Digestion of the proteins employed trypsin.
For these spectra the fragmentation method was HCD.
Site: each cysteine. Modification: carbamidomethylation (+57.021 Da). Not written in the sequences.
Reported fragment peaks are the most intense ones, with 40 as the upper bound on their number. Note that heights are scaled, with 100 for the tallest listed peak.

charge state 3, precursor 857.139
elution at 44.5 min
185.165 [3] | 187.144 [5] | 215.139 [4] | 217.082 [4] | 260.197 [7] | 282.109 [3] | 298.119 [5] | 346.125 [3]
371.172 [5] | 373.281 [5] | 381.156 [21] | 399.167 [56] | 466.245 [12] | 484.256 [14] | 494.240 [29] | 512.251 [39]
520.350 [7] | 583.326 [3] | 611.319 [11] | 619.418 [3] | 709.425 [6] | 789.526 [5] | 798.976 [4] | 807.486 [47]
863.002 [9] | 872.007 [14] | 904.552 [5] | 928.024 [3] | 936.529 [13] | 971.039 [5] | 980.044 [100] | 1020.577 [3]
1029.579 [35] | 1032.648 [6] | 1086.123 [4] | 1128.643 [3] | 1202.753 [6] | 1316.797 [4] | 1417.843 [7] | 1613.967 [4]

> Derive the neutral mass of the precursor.
In daltons, 2568.395, from (m/z − 1.00728) × 3.

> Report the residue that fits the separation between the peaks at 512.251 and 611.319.
A difference of 99.068 is observed; it matches valine (V), residue mass 99.068.

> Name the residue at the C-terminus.
Lysine [K].

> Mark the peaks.
260.20 [y2]; 373.28 [y3]; 187.14 [y3++]; 520.35 [y4]; 619.42 [y5]; 789.53 [y7]; 904.55 [y8]; 1032.65 [y9]; 1202.75 [y11]; 1316.80 [y12]; 1417.84 [y13]; 709.43 [y13++]; 1613.97 [y15]; 807.49 [y15++]; 872.01 [y16++]; 936.53 [y17++]; 980.04 [y18++]; 1029.58 [y19++]; 1086.12 [y20++]; 298.12 [b2]; 399.17 [b3]; 512.25 [b4]; 611.32 [b5]; 798.98 [y15-NH3++]; 863.00 [y16-H2O++]; 928.02 [y17-NH3++]; 971.04 [y18-H2O++]; 1020.58 [y19-H2O++]; 381.16 [b3-H2O]; 494.24 [b4-H2O]; 371.17 [a3]; 484.26 [a4]; 583.33 [a5]; 215.14 [int(TL)]; 217.08 [int(SE)]; 346.13 [int(SEE)]

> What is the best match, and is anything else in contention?
[-17.0265]-QWTLVSEEPVTNGLKDGIVFLLK
Certainty: 99%

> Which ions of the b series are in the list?
b2, b3, b4 and b5.

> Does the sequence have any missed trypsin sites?
1: after K15.